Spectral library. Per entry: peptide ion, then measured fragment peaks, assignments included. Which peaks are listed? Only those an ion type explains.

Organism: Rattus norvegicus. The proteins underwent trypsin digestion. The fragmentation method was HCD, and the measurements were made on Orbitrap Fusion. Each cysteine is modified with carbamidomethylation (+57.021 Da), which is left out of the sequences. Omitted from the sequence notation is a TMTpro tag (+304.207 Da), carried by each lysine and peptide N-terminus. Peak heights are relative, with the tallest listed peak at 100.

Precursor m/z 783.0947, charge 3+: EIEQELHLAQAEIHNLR
-----
175.119;19% = y1+
223.155;23% = internal LH-CO
240.098;12% = internal EQ-H2O
243.134;4% = internal IE
251.150;40% = internal LH
252.109;11% = internal HN
258.108;15% = internal EQ
288.203;6% = y2+
305.214;4% = cleaved tag
364.234;6% = internal LHL
365.193;9% = internal IHN
380.192;5% = internal ELH
385.219;8% = y3-NH3+
402.246;11% = y3+
406.262;5% = a1+
434.257;45% = b1+
519.346;5% = a2+
522.279;12% = y4-NH3+
539.305;19% = y4+
547.341;42% = b2+
592.317;25% = b7++
635.362;5% = y5-NH3+
648.388;4% = a3+
648.860;8% = b8++
652.389;32% = y5+
676.384;54% = b3+
684.377;6% = b9++
748.408;3% = b10++
776.446;5% = a4+
781.431;14% = y6+
804.442;35% = b4+
852.469;27% = y7+
905.490;12% = a5+
933.485;100% = b5+
962.515;7% = y8-H2O+
963.503;9% = y8-NH3+
980.527;23% = y8+
1018.576;6% = a6+
1034.536;5% = y9-NH3+
1046.569;65% = b6+
1051.564;70% = y9+
1147.622;4% = y10-NH3+
1164.647;40% = y10+
1301.706;19% = y11+
1414.790;5% = y12+
-----
Posterior probability: 99%

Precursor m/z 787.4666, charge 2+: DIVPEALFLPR
-----
120.081;16% = immonium F
158.092;7% = y1-NH3+
175.119;16% = y1+
199.108;6% = internal PE-CO
227.103;33% = internal PE
255.145;34% = y2-NH3+
272.171;40% = y2+
298.139;45% = internal PEA
305.214;6% = cleaved tag
332.196;9% = internal ALF
368.229;7% = y3-NH3+
385.255;9% = y3+
411.223;20% = internal PEAL
420.241;100% = b1+
445.280;4% = internal ALFL
505.330;11% = a2+
532.323;10% = y4+
533.325;56% = b2+
558.292;22% = internal PEALF
604.398;10% = a3+
632.393;90% = b3+
645.408;7% = y5+
671.376;16% = internal PEALFL
716.445;62% = y6+
845.487;3% = y7+
858.489;11% = b5+
929.526;23% = b6+
942.540;46% = y8+
1041.608;15% = y9+
1042.610;18% = b7+
1154.692;77% = y10+
-----
Posterior probability: 99%

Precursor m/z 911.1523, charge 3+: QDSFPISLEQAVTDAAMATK
-----
120.081;4% = immonium F
173.128;8% = internal IS-CO
183.149;7% = internal PI-CO
200.103;6% = internal QA
201.123;8% = internal IS
211.144;3% = internal PI
217.082;4% = internal TD
240.098;9% = internal EQ-H2O
243.134;5% = internal LE
258.108;8% = internal EQ
280.165;22% = internal PIS-H2O
288.119;5% = internal TDA
298.176;7% = internal PIS
299.171;3% = internal QAV
305.214;6% = cleaved tag
311.135;5% = internal EQA-H2O
329.145;6% = internal EQA
330.166;6% = internal SLE
359.156;4% = internal TDAA
433.273;4% = b1+
442.229;4% = internal LEQA
451.320;34% = y1+
458.225;7% = internal SLEQ
540.303;8% = internal PISLE
548.299;10% = b2+
552.367;54% = y2+
605.394;5% = y3-H2O+
617.322;3% = b3-H2O+
623.405;37% = y3+
635.332;16% = b3+
668.362;7% = internal PISLEQ
754.405;13% = a4+
754.445;27% = y4+
764.389;12% = b4-H2O+
782.400;100% = b4+
825.483;19% = y5+
879.453;6% = b5+
896.521;6% = y6+
964.542;5% = a6+
992.537;37% = b6+
1011.547;7% = y7+
1061.559;16% = b7-H2O+
1079.568;15% = b7+
1112.594;11% = y8+
1174.644;4% = b8-H2O+
1192.652;11% = b8+
1321.697;10% = b9+
-----
Posterior probability: 99%

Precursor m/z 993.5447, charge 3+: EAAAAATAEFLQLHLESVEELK
-----
120.081;25% = immonium F
201.087;20% = internal AE
223.155;22% = internal LH-CO
242.150;12% = internal LQ
251.150;45% = internal LH
302.135;14% = internal TAE
305.214;37% = cleaved tag
362.182;19% = internal HLE-H2O
380.193;10% = internal HLE
406.263;11% = a1+
434.257;51% = b1+
451.320;100% = y1+
505.294;32% = b2+
564.404;51% = y2+
576.331;51% = b3+
647.368;63% = b4+
693.447;30% = y3+
694.391;10% = y9++
694.892;14% = y9++ isotope
718.405;57% = b5+
789.443;58% = b6+
822.489;43% = y4+
890.490;30% = b7+
921.557;16% = y5+
943.516;10% = b8-H2O+
961.528;11% = b8+
1008.590;34% = y6+
1090.569;42% = b9+
1137.633;32% = y7+
1237.638;22% = b10+
1250.716;22% = y8+
1251.718;24% = y8+ isotope
1350.723;15% = b11+
1387.775;17% = y9+
1388.777;24% = y9+ isotope
1478.781;9% = b12+
-----
Posterior probability: 99%

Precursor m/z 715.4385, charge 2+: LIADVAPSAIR
-----
158.092;6% = y1-NH3+
175.119;45% = y1+
238.118;10% = internal APS-H2O
256.129;9% = internal APS
271.176;7% = y2-NH3+
305.214;29% = cleaved tag
390.303;23% = a1+
418.298;55% = b1+
526.298;19% = y5-NH3+
531.382;22% = b2+
543.324;16% = y5+
614.361;15% = y6+
713.430;100% = y7+
717.446;38% = b4+
816.515;15% = b5+
828.456;10% = y8+
887.551;23% = b6+
899.494;21% = y9+
1012.577;23% = y10+
-----
Posterior probability: 99%